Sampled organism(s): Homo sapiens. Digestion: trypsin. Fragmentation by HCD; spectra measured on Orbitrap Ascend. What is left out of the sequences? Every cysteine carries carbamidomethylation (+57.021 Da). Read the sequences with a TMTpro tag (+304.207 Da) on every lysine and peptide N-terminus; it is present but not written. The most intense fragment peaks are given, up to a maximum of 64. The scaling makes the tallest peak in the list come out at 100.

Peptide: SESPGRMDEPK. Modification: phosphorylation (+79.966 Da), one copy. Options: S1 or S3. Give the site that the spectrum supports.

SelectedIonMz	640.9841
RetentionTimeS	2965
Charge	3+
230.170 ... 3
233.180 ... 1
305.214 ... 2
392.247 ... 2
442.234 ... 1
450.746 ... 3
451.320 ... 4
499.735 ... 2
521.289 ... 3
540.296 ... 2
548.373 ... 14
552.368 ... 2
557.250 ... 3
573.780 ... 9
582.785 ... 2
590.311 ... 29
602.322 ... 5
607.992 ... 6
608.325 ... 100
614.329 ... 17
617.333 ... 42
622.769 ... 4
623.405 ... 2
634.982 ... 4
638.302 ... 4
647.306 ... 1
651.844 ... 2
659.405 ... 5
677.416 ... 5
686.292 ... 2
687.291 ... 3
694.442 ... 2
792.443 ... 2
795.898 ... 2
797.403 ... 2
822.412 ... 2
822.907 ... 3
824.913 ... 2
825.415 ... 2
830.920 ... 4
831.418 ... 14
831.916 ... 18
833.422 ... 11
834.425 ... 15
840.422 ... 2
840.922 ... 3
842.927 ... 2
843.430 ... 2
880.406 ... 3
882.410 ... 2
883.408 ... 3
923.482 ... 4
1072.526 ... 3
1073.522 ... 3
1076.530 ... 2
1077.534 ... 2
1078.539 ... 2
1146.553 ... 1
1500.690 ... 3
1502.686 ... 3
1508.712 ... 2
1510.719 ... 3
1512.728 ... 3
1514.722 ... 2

Localization to S3 is in line with b1 at 392.247 and b2 at 521.289; localization to S1 is not. Result: site S3, SES[+79.9663]PGRMDEPK.

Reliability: 0.99
Fragment assignments: [(608.325, "prec-H3PO4+++"), (617.333, "y8++"), (590.311, "b3-H3PO4"), (548.373, "y2"), (573.780, "b8-H3PO4++"), (677.416, "y3"), (659.405, "y3-H2O"), (638.302, "b9-H3PO4++"), (451.320, "y1"), (923.482, "y5"), (622.769, "b8++"), (634.982, "prec-H2O+++"), (557.250, "int PGRMD"), (450.746, "b6-H3PO4++"), (521.289, "b2"), (687.291, "b9++"), (499.735, "b6++"), (305.214, "tag ion"), (392.247, "b1"), (651.844, "y9-H3PO4++"), (686.292, "int PGRMDE"), (792.443, "y4"), (540.296, "y6++"), (1146.553, "b8-H3PO4")]